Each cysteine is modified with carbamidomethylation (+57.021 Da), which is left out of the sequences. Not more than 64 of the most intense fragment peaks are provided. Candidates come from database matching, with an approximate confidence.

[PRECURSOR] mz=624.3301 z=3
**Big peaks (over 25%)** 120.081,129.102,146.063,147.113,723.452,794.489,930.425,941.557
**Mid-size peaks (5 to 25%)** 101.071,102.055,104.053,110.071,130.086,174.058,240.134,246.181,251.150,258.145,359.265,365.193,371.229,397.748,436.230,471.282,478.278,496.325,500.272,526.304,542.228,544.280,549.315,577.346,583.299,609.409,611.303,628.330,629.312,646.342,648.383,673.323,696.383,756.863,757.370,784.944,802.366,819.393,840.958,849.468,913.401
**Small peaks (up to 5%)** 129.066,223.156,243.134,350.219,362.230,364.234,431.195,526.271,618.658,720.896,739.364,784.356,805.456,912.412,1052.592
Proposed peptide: (+42.01)-MEKIEEQFANLHIVK
How sure: 0.99
PTMs: acetylation on the N-terminus | Cleavages seen: 14 of 14 | From protein: WD repeat-containing protein 89 (WDR89, Q96FK6) | Organism: Homo sapiens | Measured neutral mass: 1869.968 Da
Peak identities: {"101.071": "immonium Q", "102.055": "immonium E", "104.053": "immonium M", "110.071": "immonium H", "120.081": "immonium F", "129.102": "y1-H2O", "130.086": "y1-NH3", "146.063": "a1", "147.113": "y1", "174.058": "b1", "223.156": "int. LH-CO", "240.134": "int. EK-H2O", "243.134": "int. IE", "246.181": "y2", "251.150": "int. LH", "258.145": "int. EK", "350.219": "int. HIV", "359.265": "y3", "362.230": "y6++", "364.234": "int. LHI", "365.193": "int. NLH", "371.229": "int. EKI", "397.748": "y7++", "431.195": "b3", "436.230": "int. ANLH", "471.282": "y8++", "478.278": "int. NLHI", "496.325": "y4", "500.272": "int. EKIE", "526.271": "b4-H2O", "544.280": "b4", "609.409": "y5", "618.658": "parent-NH3+++", "673.323": "b5", "720.896": "y12++", "723.452": "y6", "756.863": "b12++", "757.370": "b12++ M+1", "784.356": "b6-H2O", "784.944": "y13++", "794.489": "y7", "802.366": "b6", "840.958": "y14-NH3++", "849.468": "y14++", "912.412": "b7-H2O", "913.401": "b7-NH3", "930.425": "b7", "941.557": "y8", "1052.592": "y9-NH3"}

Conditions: Species: Homo sapiens. Experimental condition: clinical group: histologically normal; time: fetal; material: ovary; extract: basic reversed-phase peptide fractionation; method: basic reversed-phase fractionation, LTQ Orbitrap Velos; fraction: 15. Cleavage enzyme: trypsin. Spectra were acquired by HCD fragmentation.